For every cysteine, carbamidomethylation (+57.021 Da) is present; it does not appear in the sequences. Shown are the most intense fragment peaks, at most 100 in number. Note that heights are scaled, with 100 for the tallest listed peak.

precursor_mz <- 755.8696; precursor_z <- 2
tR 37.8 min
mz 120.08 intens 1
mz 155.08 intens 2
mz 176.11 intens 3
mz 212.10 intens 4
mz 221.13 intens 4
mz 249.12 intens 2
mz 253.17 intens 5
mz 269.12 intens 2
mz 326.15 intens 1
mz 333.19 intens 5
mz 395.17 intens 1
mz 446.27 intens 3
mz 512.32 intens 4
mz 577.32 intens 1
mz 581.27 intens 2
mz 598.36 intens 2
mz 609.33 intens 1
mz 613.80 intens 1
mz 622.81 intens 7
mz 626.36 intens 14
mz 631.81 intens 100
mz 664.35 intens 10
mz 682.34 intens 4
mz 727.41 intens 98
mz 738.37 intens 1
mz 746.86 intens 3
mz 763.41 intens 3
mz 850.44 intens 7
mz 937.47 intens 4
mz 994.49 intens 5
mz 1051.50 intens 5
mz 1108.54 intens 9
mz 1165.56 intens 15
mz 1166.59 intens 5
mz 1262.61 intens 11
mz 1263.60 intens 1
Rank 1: FTPGGGGSSVSMIASR (99%)
PTMs: none; Molecular formula: C63H103N19O22S; Theoretical neutral mass: 1509.7246 Da; Intensity explained: 60%; Protein's organism: Homo sapiens; Measured neutral mass: 1509.725 Da; Order not shown by the fragments: A14-R16
Annotated peaks:
120.08  imm. F
155.08  internal PG
212.10  internal PGG
221.13  a2
249.12  b2
269.12  internal PGGG
326.15  internal PGGGG
333.19  y3
446.27  y4
577.32  y5
622.81  y14-H2O++
631.81  y14++
664.35  y6
682.34  y15++
746.86  parent-H2O++
763.41  y7
850.44  y8
937.47  y9
994.49  y10
1051.50  y11
1108.54  y12
1165.56  y13
1262.61  y14

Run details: Sampled organism(s): Homo sapiens. Fragmentation = HCD.